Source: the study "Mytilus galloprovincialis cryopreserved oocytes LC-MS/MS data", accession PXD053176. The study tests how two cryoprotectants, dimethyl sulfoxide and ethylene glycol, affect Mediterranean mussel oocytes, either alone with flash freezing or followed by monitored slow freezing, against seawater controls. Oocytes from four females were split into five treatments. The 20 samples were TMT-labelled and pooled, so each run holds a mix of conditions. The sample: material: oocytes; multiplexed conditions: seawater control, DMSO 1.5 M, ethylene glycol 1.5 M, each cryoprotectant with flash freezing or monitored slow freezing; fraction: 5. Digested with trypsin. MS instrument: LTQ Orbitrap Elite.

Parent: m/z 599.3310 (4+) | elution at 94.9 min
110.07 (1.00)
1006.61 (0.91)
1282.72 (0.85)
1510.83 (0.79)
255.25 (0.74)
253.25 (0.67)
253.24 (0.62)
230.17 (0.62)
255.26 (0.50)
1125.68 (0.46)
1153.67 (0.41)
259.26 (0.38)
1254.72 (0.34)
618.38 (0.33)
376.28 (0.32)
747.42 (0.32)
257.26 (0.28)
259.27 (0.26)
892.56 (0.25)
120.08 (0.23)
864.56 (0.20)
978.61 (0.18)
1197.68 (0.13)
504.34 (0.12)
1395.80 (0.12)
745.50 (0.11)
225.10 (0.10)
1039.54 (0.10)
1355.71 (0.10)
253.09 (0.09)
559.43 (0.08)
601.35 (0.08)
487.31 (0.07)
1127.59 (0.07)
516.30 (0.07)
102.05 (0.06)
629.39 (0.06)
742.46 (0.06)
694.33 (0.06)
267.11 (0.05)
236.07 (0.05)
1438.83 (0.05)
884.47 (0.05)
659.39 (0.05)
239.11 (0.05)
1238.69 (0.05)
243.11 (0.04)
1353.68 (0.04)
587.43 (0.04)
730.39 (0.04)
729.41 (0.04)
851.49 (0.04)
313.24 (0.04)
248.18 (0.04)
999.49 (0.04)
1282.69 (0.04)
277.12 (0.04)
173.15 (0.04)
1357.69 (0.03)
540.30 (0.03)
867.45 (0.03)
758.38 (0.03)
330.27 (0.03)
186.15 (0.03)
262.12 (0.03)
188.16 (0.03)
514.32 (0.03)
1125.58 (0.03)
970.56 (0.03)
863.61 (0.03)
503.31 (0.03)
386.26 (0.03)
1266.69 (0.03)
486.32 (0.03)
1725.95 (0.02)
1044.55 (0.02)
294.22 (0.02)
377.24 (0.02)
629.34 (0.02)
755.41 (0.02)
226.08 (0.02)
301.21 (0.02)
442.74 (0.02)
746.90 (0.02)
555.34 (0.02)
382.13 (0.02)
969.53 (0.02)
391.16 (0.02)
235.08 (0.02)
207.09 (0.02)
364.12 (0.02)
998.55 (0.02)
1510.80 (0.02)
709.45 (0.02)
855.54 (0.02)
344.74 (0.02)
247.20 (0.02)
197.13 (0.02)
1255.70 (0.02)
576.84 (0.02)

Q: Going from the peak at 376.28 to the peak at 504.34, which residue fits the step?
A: The gap comes to 128.06. The residue that fits is glutamine (Q), residue mass 128.06.

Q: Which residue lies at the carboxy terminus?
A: K = lysine.

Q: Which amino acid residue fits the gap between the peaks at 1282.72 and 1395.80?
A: The spacing of 113.08 matches leucine or isoleucine (L/I), whose residue mass is 113.08.

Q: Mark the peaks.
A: 376.28 -> y1, 504.34 -> y2, 618.38 -> y3, 747.42 -> y4, 884.47 -> y5, 442.74 -> y5++, 999.49 -> y6, 587.43 -> b1, 294.22 -> b1++, 344.74 -> b2++, 745.50 -> b3, 892.56 -> b4, 1006.61 -> b5, 1153.67 -> b6, 1282.72 -> b7, 1395.80 -> b8, 1510.83 -> b9, 486.32 -> y2-H2O, 487.31 -> y2-NH3, 601.35 -> y3-NH3, 729.41 -> y4-H2O, 730.39 -> y4-NH3, 867.45 -> y5-NH3, 746.90 -> b9-H2O++, 559.43 -> a1, 978.61 -> a5, 1125.68 -> a6, 1254.72 -> a7, 225.10 -> int. DH-CO, 239.11 -> int. HE-CO, 243.11 -> int. NQ, 253.09 -> int. DH, 262.12 -> int. FN, 267.11 -> int. HE, 277.12 -> int. FE, 364.12 -> int. DHE-H2O, 382.13 -> int. DHE, 391.16 -> int. NFE, 102.05 -> immonium E, 110.07 -> immonium H, 120.08 -> immonium F, 230.17 -> intact tag

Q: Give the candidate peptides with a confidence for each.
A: [TMT6plex]-K[TMT6plex]TGFNFEIDHENQK[TMT6plex], 99%